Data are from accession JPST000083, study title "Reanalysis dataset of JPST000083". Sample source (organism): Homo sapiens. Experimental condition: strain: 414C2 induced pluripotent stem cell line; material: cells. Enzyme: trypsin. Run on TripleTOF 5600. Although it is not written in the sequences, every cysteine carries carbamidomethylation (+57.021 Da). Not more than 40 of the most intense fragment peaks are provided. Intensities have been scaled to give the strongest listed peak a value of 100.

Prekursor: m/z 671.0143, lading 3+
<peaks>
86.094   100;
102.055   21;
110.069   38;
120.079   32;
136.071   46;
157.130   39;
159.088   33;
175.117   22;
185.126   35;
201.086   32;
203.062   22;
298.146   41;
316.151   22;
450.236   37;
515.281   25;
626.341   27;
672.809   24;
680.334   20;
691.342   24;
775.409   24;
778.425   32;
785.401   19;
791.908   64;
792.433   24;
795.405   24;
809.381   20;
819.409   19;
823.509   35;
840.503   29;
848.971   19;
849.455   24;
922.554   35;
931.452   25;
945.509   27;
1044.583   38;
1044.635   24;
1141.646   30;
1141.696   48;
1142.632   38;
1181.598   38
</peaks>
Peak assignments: 86.094 is imm(L/I); 102.055 is imm(E); 110.069 is imm(H); 120.079 is imm(F); 175.117 is y1; 316.151 is b3; 791.908 is y15(2+); 840.503 is y8; 1044.583 is y10; 1141.646 is y11
Proposed sequence: DSLLSGCHPGFGPLGVELR (confidence 90%)
Modifications: only the fixed ones | Molecular formula: C88H139N25O27S | Theoretical neutral mass: 2009.9993 Da | Precursor error: +10.8 ppm | Matched intensity: 31% | Backbone bonds with an ion: 6 of 18 | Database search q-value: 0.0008 | Protein: DNA polymerase subunit gamma-2 (POLG2, Q9UHN1) | Observed mass: 2010.021 Da | Stretches of unproven order: D1-L3, S5-H8, G10-F11, G12-L18